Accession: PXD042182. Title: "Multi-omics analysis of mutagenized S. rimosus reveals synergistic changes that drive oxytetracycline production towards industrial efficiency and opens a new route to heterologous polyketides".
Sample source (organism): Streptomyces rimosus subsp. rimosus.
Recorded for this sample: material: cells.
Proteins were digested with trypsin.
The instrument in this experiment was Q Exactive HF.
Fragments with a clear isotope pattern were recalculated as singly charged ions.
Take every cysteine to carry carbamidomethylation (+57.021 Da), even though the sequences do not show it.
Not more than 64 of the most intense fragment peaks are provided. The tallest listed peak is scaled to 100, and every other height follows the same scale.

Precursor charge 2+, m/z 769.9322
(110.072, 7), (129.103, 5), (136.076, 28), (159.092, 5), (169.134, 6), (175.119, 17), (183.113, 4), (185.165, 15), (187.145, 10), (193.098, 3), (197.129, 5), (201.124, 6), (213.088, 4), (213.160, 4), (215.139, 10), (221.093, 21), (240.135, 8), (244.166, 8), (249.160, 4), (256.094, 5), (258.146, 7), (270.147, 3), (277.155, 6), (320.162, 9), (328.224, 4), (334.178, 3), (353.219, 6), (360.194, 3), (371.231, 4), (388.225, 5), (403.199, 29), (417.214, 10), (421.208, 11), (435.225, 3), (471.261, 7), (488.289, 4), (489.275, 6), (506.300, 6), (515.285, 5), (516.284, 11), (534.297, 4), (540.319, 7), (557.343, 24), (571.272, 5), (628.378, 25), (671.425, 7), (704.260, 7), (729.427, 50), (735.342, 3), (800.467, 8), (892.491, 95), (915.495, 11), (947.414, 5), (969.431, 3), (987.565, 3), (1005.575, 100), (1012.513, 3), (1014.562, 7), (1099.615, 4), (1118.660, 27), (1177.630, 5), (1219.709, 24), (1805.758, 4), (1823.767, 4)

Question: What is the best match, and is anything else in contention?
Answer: YGVTILYTAPTAIR
Match probability: 99%

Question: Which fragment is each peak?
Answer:
m/z 175.119: y1
m/z 557.343: y5
m/z 628.378: y6
m/z 729.427: y7
m/z 892.491: y8
m/z 1005.575: y9
m/z 1118.660: y10
m/z 1219.709: y11
m/z 221.093: b2
m/z 320.162: b3
m/z 421.208: b4
m/z 534.297: b5
m/z 540.319: y5-NH3
m/z 987.565: y9-H2O
m/z 403.199: b4-H2O
m/z 516.284: b5-H2O
m/z 193.098: a2
m/z 506.300: a5
m/z 183.113: internal-VT-H2O
m/z 187.145: internal-TI-CO
m/z 197.129: internal-TI-H2O
m/z 201.124: internal-VT
m/z 215.139: internal-TI
m/z 240.135: internal-GVT-H2O
m/z 249.160: internal-LY-CO
m/z 258.146: internal-GVT
m/z 270.147: internal-TAP
m/z 277.155: internal-LY
m/z 328.224: internal-TIL
m/z 371.231: internal-GVTI
m/z 136.076: imm. Y

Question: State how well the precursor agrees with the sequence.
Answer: By calculation the m/z is 769.9325, which means an error of -0.4 ppm.

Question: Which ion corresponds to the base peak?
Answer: The peak at m/z 1005.575 belongs to y9, i.e. the last 9 residues (LYTAPTAIR), charge 1+.

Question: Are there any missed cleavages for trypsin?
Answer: None were missed.